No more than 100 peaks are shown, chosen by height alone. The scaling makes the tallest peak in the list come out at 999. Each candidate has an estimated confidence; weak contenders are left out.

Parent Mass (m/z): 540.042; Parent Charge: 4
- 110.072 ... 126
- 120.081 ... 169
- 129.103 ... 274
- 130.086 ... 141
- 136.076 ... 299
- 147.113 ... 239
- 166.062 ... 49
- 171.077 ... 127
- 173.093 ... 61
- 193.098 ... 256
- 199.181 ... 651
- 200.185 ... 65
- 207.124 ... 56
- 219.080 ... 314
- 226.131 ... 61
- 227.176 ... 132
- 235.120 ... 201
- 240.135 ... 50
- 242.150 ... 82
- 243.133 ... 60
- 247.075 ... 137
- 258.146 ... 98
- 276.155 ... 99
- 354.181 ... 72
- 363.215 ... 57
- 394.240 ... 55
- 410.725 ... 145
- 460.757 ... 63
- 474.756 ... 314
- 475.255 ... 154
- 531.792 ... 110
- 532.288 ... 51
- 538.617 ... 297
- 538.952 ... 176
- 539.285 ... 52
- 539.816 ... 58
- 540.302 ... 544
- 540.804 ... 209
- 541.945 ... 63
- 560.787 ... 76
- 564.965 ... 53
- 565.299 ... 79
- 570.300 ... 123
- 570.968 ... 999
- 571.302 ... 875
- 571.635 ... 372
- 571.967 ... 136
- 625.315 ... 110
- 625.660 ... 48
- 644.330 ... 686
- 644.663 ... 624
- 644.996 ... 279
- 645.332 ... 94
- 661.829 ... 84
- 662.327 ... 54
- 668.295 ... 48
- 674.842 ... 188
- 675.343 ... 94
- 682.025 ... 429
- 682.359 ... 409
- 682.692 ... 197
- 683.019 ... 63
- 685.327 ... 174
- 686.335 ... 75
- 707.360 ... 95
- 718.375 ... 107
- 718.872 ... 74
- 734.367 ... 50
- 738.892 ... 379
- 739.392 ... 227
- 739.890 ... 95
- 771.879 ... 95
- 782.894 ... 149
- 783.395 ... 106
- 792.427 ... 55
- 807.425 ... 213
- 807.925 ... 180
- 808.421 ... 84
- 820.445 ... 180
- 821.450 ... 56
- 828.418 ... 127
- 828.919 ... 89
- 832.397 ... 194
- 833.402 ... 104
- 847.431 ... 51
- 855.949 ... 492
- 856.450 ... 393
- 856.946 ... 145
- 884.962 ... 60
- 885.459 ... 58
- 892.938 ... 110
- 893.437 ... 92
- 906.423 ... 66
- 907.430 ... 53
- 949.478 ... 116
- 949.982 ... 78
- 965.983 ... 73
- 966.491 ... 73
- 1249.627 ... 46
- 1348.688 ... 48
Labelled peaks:
mz,ion
147.11,y(1) +K
276.16,y(2) +E
394.24,y(6)++
560.79,y(9)++ +SMD
1249.63,y(10) +E
625.32,y(10)++
1348.69,y(11) +V
674.84,y(11)++
738.89,y(12)++ +K
807.43,y(13)++ +H
855.95,y(14)++ +P
570.97,y(14)+++
965.98,y(16)++ +GY
644.33,y(16)+++
682.03,y(17)+++ +I
227.18,b(2) +II
828.42,b(14)++
884.96,b(15)++ +L
129.10,y(1)-H2O
130.09,y(1)-NH3
258.15,y(2)-H2O
847.43,y(14)-NH3++
792.43,b(7)-NH3
199.18,a(2)
207.12,int. PH-CO
219.08,int. SM
235.12,int. PH
243.13,int. EL
247.08,int. MD
363.22,int. PHK
110.07,imm H
136.08,imm Y
200.19,a(2) isotope
571.30,y(14)+++ isotope
571.64,y(14)+++ 2nd isotope
571.97,y(14)+++ 3rd isotope
644.66,y(16)+++ isotope
645.00,y(16)+++ 2nd isotope
645.33,y(16)+++ 3rd isotope
675.34,y(11)++ isotope
682.36,y(17)+++ isotope
682.69,y(17)+++ 2nd isotope
739.39,y(12)++ isotope
739.89,y(12)++ 2nd isotope
807.93,y(13)++ isotope
808.42,y(13)++ 2nd isotope
828.92,b(14)++ isotope
856.45,y(14)++ isotope
856.95,y(14)++ 2nd isotope
885.46,b(15)++ isotope
966.49,y(16)++ isotope
Sequences that fit: {"IIGYPHKVESMDRELIEK": 0.99}
PTMs: none
Formula: C96H157N25O29S
Source protein: Uncharacterized protein (MMP0158, Q6M0W0)
Position in protein: 53-70
Protein's organism: Methanococcus maripaludis

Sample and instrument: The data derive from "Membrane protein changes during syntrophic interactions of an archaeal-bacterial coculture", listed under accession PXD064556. Species listed for the study: Nitratidesulfovibrio vulgaris str. Hildenborough and Methanococcus maripaludis S2. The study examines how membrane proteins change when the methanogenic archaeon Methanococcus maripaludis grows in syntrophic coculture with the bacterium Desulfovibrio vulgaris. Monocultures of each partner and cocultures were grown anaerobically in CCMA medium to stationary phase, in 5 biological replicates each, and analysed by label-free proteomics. Conditions of this sample: treatment: monoculture; material: whole cells; medium: CCMA medium, anaerobic, 37 °C; time: stationary phase. The enzyme used for digestion was trypsin. Precursors were fragmented using HCD; instrument: Orbitrap Exploris 480.